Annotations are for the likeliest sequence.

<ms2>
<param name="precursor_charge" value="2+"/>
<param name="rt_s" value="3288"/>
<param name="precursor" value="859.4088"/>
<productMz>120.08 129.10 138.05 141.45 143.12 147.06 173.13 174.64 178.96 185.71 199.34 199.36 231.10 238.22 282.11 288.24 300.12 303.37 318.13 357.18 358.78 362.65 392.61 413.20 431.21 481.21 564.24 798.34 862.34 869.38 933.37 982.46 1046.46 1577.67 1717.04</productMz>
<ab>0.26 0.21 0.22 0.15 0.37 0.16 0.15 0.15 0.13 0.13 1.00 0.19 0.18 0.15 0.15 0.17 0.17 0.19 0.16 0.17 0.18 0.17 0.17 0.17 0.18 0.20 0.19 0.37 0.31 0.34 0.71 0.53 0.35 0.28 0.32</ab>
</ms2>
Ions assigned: 481.21 -> y4, 862.34 -> y7 +SFM(ox), 933.37 -> y8 +A, 1046.46 -> y9 +L, 431.21 -> b4, 129.10 -> y1-H2O, 564.24 -> y5-CH4SO, 798.34 -> y7-CH4SO, 869.38 -> y8-CH4SO, 982.46 -> y9-CH4SO, 413.20 -> b4-H2O, 173.13 -> a2, 300.12 -> internal STE-H2O, 318.13 -> internal STE, 120.08 -> immonium F
Candidate sequences:
  ISTELQLASFM(ox)SC(cam)SK	0.90
Elemental formula: C72H120N18O26S2 | Monoisotopic mass: 1716.8063 Da | Precursor mass error: -1.9 ppm | Matched intensity: 48% | Precursor neutral mass: 1716.803 Da

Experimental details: Sample source (organism): Schistosoma mansoni. Sample conditions: material: esophageal fragment of adult worm; time: adult, 45 days after mouse infection. Protease for the digest: trypsin. Data were collected on Q Exactive HF.